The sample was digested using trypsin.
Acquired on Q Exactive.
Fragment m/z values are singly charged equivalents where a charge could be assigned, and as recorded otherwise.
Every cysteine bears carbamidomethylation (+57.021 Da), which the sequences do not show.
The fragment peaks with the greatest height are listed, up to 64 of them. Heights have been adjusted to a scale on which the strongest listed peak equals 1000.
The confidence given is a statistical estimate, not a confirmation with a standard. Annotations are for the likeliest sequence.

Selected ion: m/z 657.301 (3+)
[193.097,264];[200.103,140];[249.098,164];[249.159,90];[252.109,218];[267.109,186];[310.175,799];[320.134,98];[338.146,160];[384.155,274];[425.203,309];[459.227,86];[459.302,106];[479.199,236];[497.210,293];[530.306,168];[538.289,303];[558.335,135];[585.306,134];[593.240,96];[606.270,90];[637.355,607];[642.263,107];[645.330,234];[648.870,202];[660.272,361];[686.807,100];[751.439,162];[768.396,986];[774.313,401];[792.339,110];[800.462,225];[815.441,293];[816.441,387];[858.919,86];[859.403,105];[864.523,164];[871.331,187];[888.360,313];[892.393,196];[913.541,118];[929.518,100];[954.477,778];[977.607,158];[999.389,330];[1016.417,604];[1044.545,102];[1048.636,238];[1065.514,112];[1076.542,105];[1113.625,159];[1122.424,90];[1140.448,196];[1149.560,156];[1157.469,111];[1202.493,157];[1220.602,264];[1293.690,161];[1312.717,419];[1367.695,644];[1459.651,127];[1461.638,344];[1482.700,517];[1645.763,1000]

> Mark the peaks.
310.175 [y2 +YK], 425.203 [y3 +D], 538.289 [y4 +L], 637.355 [y5 +V], 768.396 [y6 +M], 954.477 [y7 +W], 252.109 [b2 +HN], 497.210 [b5 +SGT], 660.272 [b6 +Y], 774.313 [b7 +N], 888.360 [b8 +N], 1016.417 [b9 +Q], 1202.493 [b10 +W], 1065.514 [y8-NH3], 479.199 [b5-H2O], 642.263 [b6-H2O], 871.331 [b8-NH3], 999.389 [b9-NH3], 593.240 [b10-NH3++], 459.227 [int MVLD]

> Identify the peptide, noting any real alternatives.
1. HNSGTYNNQWMVLDYK, probability 0.99

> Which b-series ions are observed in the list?
b2, b5, b6, b7, b8, b9 and b10.

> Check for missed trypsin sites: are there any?
None present.

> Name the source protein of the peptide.
Phospholipase B-like (NEMVEDRAFT_v1g167825, A7S8R6), residues 298 to 313.